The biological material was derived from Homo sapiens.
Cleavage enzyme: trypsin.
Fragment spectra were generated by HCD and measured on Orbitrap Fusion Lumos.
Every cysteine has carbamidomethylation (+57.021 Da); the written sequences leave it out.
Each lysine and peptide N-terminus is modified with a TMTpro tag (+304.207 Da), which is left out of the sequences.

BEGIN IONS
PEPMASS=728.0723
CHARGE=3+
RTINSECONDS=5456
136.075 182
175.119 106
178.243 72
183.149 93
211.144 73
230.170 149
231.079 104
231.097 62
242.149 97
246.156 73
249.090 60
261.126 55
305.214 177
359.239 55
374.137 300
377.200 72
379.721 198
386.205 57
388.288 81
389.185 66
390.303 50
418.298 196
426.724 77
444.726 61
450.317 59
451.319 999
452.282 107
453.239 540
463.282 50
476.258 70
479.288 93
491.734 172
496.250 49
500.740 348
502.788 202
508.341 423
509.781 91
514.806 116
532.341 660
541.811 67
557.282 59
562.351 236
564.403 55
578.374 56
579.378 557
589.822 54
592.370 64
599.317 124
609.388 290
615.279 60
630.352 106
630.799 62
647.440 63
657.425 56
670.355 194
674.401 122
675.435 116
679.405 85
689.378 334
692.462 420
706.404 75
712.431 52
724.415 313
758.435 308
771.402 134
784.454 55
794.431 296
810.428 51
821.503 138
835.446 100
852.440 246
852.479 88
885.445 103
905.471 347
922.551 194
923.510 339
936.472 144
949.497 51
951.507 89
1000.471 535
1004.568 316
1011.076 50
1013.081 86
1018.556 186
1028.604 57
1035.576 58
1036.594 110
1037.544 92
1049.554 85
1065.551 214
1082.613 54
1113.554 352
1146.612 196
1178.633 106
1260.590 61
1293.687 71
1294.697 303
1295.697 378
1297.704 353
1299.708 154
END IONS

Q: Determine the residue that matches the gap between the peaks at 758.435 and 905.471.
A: The spacing comes out at 147.036. That corresponds to methionine (M) with oxidation, residue mass 147.035.

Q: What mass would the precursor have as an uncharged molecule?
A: Applying (m/z − 1.00728) × 3 yields 2181.195 Da.

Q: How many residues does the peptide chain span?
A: A total of 14 residues.

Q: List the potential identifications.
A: {"LNPEM[+15.9949]LQIAQDTGK": "firm, 99%"}

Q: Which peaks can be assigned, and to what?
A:
305.214	whole tag
374.137	int PEM[+15.9949]
389.185	int M[+15.9949]LQ
390.303	a1
418.298	b1
451.319	y1
508.341	y2
532.341	b2
609.388	y3
615.279	int PEM[+15.9949]LQ
706.404	y4-18
724.415	y4
758.435	b4
835.446	y5-17
852.479	y5
905.471	b5
923.510	y6
1018.556	b6
1036.594	y7
1082.613	b7-64
1146.612	b7
Likely co-fragmented peptide: FM[+15.9949]ATNDLM[+15.9949]TELQK/3 at m/z 728.05, with y2 579.378, b2 599.317, b3 670.355, y3 692.462, b4 771.402, y4 821.503, b5 885.445, y5 922.551, b6 1000.471, b7 1113.554, b8 1260.590, y8 1297.704